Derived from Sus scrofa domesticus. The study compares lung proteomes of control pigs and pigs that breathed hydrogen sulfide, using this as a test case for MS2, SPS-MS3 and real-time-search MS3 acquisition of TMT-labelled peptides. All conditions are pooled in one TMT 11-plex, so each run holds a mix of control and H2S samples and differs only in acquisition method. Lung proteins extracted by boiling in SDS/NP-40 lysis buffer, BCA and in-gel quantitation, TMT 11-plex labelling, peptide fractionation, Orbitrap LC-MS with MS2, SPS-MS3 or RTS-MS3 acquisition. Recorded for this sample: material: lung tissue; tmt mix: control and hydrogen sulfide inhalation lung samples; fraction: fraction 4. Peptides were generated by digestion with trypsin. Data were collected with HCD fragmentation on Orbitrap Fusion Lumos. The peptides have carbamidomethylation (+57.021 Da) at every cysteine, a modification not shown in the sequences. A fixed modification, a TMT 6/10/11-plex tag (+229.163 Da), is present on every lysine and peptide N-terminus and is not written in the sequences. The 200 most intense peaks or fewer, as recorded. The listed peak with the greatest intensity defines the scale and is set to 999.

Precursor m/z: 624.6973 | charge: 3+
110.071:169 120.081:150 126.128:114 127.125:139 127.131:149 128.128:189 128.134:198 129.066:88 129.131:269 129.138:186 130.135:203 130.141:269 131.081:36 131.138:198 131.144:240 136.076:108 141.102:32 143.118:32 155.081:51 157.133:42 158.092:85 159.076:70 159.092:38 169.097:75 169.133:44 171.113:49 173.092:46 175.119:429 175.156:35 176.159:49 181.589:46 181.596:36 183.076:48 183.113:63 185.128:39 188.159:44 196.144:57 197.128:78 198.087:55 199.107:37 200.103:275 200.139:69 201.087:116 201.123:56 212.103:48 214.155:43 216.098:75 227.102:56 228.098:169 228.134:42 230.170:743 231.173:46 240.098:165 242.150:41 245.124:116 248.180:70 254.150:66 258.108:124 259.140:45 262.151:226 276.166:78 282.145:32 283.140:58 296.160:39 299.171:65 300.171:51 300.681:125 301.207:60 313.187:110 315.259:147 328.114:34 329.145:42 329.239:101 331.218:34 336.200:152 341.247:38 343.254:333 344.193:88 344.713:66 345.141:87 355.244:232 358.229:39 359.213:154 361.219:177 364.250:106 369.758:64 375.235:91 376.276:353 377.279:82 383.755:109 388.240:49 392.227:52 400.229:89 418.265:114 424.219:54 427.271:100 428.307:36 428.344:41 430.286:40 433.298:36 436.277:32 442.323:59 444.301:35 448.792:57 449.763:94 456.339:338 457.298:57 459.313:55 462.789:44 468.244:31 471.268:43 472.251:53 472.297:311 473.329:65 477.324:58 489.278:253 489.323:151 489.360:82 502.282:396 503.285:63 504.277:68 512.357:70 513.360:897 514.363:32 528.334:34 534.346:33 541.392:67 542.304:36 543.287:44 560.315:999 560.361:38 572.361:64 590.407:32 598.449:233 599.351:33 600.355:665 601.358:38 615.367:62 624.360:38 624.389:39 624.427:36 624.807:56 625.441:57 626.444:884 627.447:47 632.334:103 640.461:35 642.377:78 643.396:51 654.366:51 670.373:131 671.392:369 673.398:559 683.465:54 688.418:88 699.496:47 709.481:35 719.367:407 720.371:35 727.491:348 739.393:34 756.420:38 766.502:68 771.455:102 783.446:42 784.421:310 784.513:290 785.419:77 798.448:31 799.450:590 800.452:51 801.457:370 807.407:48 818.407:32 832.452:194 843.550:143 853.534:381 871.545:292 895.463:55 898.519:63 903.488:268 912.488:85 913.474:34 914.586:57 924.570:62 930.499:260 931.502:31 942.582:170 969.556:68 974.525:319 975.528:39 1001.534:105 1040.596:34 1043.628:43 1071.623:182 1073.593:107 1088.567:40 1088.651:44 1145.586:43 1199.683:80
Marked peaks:
ion	m/z
y1	175.119
y2	262.151
y3	361.219
y4	489.278
y5	560.315
y6	673.398
y7	801.457
y8	930.499
y9	1001.534
y10	1088.567
y11	1145.586
b1	343.254
b2	456.339
b3	513.360
b4	626.444
b5	727.491
b6	784.513
b7	871.545
b8	942.582
b9	1071.623
b10	1199.683
y1-NH3	158.092
y2-NH3	245.124
y3-NH3	344.193
y4-H2O	471.268
y4-NH3	472.251
y5-H2O	542.304
y5-NH3	543.287
y7-H2O	783.446
y7-H2O 2+	392.227
y8-H2O	912.488
y8-NH3	913.474
b5-H2O	709.481
b6-H2O	766.502
b7-H2O	853.534
b8-H2O	924.570
a1	315.259
a2	428.344
a4	598.449
a5	699.496
a7	843.550
a8	914.586
a9	1043.628
internal-TG-CO	131.081
internal-LG-CO	143.118
internal-IA-CO	157.133
internal-TG	159.076
internal-LG	171.113
internal-AE-CO	173.092
internal-AE-H2O	183.076
internal-IA	185.128
internal-GSA-H2O	198.087
internal-AQ	200.103
internal-QV-CO	200.139
internal-AE	201.087
internal-QI-CO	214.155
internal-GSA	216.098
internal-QV	228.134
internal-EQ-H2O	240.098
internal-QI	242.150
internal-EQ	258.108
internal-AQV	299.171
internal-QIA	313.187
internal-AEQ	329.145
internal-GSAE	345.141
cleaved tag	230.170
reporter	126.128
reporter	127.125
reporter	127.131
reporter	128.128
reporter	128.134
reporter	129.131
reporter	129.138
reporter	130.135
reporter	130.141
reporter	131.138
reporter	131.144
cleaved tag isotope	231.173
b3 isotope	514.363
b4 isotope	627.447
y8 isotope	931.502
ID: LLGLTGSAEQIAQVSR
Match probability: 99%
Modifications: only the fixed ones
Molecular formula: C78[13C]4H143N22[15N]O26
Precursor mass error: +1.1 ppm
Bonds covered: 15 of 15
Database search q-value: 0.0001
Measured neutral mass: 1871.070 Da
Looks chimeric with: ELQAQVAALSQEVTR, 3+, precursor 624.68. Ions: y2 276.166, y3 375.235, b2 472.297, y4 504.277, b3 600.355, y5 632.334, b4 671.392, y6 719.367, b5 799.450, y7 832.452, b6 898.519, y8 903.488, b7 969.556, y9 974.525, b8 1040.596, y10 1073.593